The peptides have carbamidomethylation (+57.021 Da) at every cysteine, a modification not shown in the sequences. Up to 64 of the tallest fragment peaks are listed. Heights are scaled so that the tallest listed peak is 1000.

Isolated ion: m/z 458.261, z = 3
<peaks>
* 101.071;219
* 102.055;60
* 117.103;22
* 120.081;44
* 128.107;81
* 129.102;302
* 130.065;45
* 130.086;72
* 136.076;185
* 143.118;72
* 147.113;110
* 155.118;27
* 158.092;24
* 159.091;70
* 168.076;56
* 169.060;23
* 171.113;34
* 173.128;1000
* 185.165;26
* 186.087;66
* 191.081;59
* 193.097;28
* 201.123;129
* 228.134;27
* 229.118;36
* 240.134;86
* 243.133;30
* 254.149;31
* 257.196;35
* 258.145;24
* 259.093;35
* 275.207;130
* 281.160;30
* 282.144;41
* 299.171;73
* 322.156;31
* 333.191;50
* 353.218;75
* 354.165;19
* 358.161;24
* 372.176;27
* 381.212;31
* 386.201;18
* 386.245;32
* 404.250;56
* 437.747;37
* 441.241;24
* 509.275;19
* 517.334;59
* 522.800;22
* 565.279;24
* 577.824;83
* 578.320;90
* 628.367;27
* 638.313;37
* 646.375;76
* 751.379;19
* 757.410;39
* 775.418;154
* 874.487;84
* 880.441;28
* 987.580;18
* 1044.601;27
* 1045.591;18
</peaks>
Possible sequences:
  TVQGLVEELEKK (confidence 99%)
Monoisotopic mass: 1371.7609 Da
Intensity explained: 74%
Neutral mass: 1371.761 Da
Fragment annotation:
101.071 Q immonium
102.055 E immonium
129.102 y1-H2O
130.086 y1-NH3
143.118 internal GL-CO
147.113 y1
158.092 internal QG-CO
171.113 internal GL
173.128 a2
186.087 internal QG
201.123 b2
228.134 internal VQ
229.118 internal VE
240.134 internal EK-H2O
243.133 internal EL
257.196 y2-H2O
258.145 internal EK
259.093 internal EE
275.207 y2
299.171 internal QGL
354.165 internal EEL-H2O
358.161 internal VEE
372.176 internal EEL
386.201 b4
404.250 y3
437.747 y7++
517.334 y4
522.800 y9++
577.824 y10-H2O++
578.320 y10-NH3++
628.367 y5-H2O
646.375 y5
757.410 y6-H2O
775.418 y6
874.487 y7
1044.601 y9

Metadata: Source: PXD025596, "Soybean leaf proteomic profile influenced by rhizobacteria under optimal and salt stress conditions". Species of origin: Glycine max. Conditions of this sample: material: leaf; setting: growth chamber, vermiculite; time: 28 days after planting. The proteins were cleaved with trypsin. Mass spectrometer: Q Exactive HF.